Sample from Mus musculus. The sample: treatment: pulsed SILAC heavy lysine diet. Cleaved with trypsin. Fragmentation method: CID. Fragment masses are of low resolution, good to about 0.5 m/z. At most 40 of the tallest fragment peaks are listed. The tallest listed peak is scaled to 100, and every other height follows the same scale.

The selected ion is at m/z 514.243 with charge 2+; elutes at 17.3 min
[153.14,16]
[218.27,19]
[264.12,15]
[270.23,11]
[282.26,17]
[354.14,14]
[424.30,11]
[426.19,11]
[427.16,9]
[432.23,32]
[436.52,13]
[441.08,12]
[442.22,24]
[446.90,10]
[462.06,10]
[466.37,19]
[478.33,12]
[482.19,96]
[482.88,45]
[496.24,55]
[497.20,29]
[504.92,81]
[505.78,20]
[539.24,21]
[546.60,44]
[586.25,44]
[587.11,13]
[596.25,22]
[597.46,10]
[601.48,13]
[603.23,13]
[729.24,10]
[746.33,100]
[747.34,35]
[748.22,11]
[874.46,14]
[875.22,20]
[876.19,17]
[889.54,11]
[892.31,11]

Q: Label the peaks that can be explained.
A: 153.14 = y1 +K(+6.02) | 586.25 = y5 | 746.33 = y6 +C(+57.02) | 282.26 = b2 +M(+15.99)K(+6.02) | 442.22 = b3 +C(+57.02) | 875.22 = b7 | 264.12 = b2-18 | 729.24 = b6-18 or y6-17 | 504.92 = prec-18^2+ | 587.11 = y5 iso1

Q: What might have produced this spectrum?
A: M(+15.99)K(+6.02)C(+57.02)SSMQK(+6.02) (prob. 99%)